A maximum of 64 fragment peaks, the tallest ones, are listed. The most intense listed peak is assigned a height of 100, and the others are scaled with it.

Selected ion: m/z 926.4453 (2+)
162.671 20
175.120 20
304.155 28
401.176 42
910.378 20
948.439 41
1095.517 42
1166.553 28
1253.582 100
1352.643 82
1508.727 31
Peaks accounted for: y1 +R 175.120, y8 948.439, y9 +F 1095.517, y10 +A 1166.553, y11 +S 1253.582, y12 +V 1352.643, y14 +GV 1508.727, b4 401.176
Assignment: NTQGVVSAFSTMMSVHR
P(correct): 99%
Modifications: none; Molecular formula: C77H126N24O25S2; Precursor mass error: -0.4 ppm; Matched intensity: 85%; Protein: ATP synthase peripheral stalk subunit OSCP, mitochondrial (ATP5PO, P48047); Precursor neutral mass: 1850.876 Da; Peptide ends: one end was not made by the enzyme

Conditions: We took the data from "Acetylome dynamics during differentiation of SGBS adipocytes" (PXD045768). Source species: Homo sapiens. Sample conditions: strain: SGBS; material: differentiating adipocytes (cells); treatment: adipogenic differentiation; extract: acetyl-lysine immunoaffinity enriched peptides. Proteins were subjected to digestion with trypsin. MS/MS acquired on Q Exactive HF.